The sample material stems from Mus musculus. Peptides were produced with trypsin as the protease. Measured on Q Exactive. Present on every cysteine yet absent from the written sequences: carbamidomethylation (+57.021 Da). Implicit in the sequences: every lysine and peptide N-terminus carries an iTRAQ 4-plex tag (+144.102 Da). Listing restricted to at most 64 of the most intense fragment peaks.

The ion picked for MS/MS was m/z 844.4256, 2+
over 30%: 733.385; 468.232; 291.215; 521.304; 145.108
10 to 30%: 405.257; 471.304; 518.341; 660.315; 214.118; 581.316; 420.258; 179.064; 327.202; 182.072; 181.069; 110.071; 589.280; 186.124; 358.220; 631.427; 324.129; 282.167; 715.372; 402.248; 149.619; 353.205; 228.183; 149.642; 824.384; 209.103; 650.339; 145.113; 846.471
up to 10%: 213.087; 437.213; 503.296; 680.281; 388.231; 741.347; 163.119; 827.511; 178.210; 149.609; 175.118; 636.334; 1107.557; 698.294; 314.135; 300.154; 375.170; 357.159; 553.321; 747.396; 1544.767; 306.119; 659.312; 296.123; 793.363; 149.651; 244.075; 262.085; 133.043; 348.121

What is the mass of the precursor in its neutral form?
1686.837 Da; that is (m/z − 1.00728) times 2.

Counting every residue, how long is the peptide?
Residues: 12.

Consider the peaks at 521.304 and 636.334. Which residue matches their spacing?
The gap is 115.030, which matches aspartate (D), residue mass 115.027.

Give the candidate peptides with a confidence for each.
HADICTLPDTEK, 90%

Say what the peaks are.
110.071 immonium H
133.043 immonium C(cam)
145.108 tag ion
213.087 int. PD
244.075 int. CT-H2O
262.085 int. CT
282.167 b1
291.215 y1
296.123 int. PDT-H2O
300.154 int. ADI
314.135 int. PDT
353.205 b2
357.159 int. ICT-H2O
375.170 int. ICT
402.248 y2-H2O
420.258 y2
468.232 b3
503.296 y3-H2O
521.304 y3
553.321 a4
581.316 b4
636.334 y4
715.372 y5-H2O
733.385 y5
741.347 b5
824.384 b6-H2O
846.471 y6
1107.557 y8

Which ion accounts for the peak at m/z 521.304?
At m/z 521.304 the ion is y3, which denotes the last 3 residues (TEK), charge 1+.